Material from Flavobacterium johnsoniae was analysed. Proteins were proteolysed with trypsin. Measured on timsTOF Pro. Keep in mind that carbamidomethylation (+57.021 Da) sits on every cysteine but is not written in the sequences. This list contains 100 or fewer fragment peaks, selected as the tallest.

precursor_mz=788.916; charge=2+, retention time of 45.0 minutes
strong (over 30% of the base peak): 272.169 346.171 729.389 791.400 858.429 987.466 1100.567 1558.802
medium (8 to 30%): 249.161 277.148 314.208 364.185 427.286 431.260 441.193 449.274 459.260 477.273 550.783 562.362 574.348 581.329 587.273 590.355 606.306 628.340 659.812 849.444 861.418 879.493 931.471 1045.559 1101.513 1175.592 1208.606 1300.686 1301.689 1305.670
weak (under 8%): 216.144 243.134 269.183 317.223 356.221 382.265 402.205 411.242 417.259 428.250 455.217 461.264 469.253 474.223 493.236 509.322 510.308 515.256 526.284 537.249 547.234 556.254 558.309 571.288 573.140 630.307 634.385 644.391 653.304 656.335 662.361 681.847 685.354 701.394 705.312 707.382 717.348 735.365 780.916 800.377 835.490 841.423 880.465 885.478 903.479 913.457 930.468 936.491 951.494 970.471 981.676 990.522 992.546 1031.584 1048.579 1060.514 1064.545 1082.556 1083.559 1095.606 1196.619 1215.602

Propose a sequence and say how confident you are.
YLSLLEETIQDPR [99%]

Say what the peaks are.
243.134,LE internal
249.161,a2
272.169,y2
314.208,LSL internal
346.171,b3-H2O
364.185,b3
449.274,a4
459.260,b4-H2O
477.273,b4
515.256,y4
550.783,y9²⁺
562.362,a5
590.355,b5
628.340,y5
701.394,b6-H2O
707.382,y12²⁺
729.389,y6
858.429,y7
931.471,b8-H2O
987.466,y8
1082.556,y9-H2O
1083.559,y9-H2O 13C
1100.567,y9
1196.619,y10-NH3
1300.686,y11
1305.670,b11

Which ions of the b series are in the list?
b3, b4, b5 and b11.